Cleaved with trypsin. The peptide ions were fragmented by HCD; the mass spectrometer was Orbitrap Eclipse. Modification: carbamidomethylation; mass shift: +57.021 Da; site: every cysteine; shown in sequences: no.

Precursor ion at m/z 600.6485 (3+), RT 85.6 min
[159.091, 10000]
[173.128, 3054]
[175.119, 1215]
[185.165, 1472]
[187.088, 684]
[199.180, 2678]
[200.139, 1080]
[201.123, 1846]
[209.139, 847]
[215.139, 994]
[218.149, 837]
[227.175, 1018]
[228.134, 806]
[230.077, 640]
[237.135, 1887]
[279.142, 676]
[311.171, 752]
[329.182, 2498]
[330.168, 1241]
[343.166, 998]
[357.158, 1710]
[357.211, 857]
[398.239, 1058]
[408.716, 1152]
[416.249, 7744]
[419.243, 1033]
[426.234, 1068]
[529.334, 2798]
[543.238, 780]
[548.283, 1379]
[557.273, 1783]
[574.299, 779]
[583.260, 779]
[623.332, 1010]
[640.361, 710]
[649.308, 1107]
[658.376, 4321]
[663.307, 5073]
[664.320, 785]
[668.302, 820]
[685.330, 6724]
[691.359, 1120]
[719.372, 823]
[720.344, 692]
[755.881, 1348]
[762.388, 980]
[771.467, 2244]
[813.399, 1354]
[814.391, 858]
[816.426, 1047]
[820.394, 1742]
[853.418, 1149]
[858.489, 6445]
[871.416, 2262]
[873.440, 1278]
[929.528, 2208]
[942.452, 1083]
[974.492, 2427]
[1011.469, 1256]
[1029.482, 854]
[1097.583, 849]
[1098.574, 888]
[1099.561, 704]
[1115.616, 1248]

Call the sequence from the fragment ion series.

The precursor ion at m/z 600.6485 carries charge 3+, so its neutral mass is 1798.924 Da.

y series, reading in from the C-terminus, initial value water plus a proton (19.018):
y2 218.149: +199.131 = a gap that may be A + K (this step gives no order)
y4 416.249: +198.100 = a gap that may be P + T (this step gives no order)
y5 529.334: +113.085 = L/I
y6 658.376: +129.042 = E
y7 771.467: +113.091 = L/I
y8 858.489: +87.022 = S
y9 929.528: +71.039 = A
y10 1115.616: +186.088 = W
From the end of the y ladder to the whole peptide (MH+): 684.31 = residues not identified by this step

b ions, from the N-terminus, starting at a proton (1.007):
b2 200.139: +199.132 = a gap that may be A + K (this step gives no order)
b3 329.182: +129.043 = E
b4 426.234: +97.052 = P
b5 557.273: +131.039 = M
b6 685.330: +128.057 = Q
b7 871.416: +186.086 = W
b8 942.452: +71.036 = A
b9 1029.482: +87.030 = S

So far the sequence reads {199.132}EPMQWASLEL{198.100}{199.131}, with masses in place of the unread parts. Mass does not tell L from I, so L stands for either.

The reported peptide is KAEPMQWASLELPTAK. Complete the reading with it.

KA weighs 199.132, for the gap of 199.132.
PT weighs 198.100, for the gap of 198.100.
AK weighs 199.132, for the gap of 199.131.
Whole peptide: calculated 1798.929 Da, measured 1798.924.

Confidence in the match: 99%
Matched peaks: 159.091 imm(W); 200.139 b2; 201.123 y2-NH3; 218.149 y2; 279.142 b5++; 311.171 b3-H2O; 329.182 b3; 330.168 SLE internal; 343.166 b6++; 357.158 PMQ internal; 398.239 y4-H2O; 416.249 y4; 426.234 b4; 529.334 y5; 543.238 PMQW internal; 557.273 b5; 640.361 y6-H2O; 658.376 y6; 668.302 b6-NH3; 685.330 b6; 771.467 y7; 858.489 y8; 871.416 b7; 929.528 y9; 942.452 b8; 1011.469 b9-H2O; 1029.482 b9; 1098.574 y10-NH3; 1115.616 y10